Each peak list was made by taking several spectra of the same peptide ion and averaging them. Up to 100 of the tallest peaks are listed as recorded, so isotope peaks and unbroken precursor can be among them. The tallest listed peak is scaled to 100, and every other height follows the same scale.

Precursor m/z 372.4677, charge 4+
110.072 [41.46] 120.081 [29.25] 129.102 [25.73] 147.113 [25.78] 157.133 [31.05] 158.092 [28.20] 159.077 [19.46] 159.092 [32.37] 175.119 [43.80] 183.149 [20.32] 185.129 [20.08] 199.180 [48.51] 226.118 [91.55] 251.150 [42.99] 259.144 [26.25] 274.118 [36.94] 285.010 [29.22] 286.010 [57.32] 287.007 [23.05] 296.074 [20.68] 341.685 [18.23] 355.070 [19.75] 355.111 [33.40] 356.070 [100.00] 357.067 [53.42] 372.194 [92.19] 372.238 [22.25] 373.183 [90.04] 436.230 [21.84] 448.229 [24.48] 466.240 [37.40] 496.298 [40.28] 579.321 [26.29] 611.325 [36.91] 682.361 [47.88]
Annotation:
  175.119 y1+ +R
  496.298 y4+ +AHI
  611.325 y5+ +D
  682.361 y6+ +A
  341.685 y6++
  251.150 b2+ +HL
  466.240 b5+ +GGT
  579.321 b6+ +I
  158.092 y1-NH3+
  448.229 b5-H2O+
  110.072 Imm-H
Proposed peptide: HLGGTIILADAHIR (prob. 99%)
PTMs: none
Explained intensity: 29%
Bonds covered: 7 of 13
From protein: Probable acyltransferase FabY (fabY, P0ADQ2)
Residues: 244-257
Species: Escherichia coli
Residues whose order the peaks leave open: H1-L2, G3-T5, A11-I13

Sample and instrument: Origin (species): Escherichia coli. The spectra were recorded with HCD fragmentation.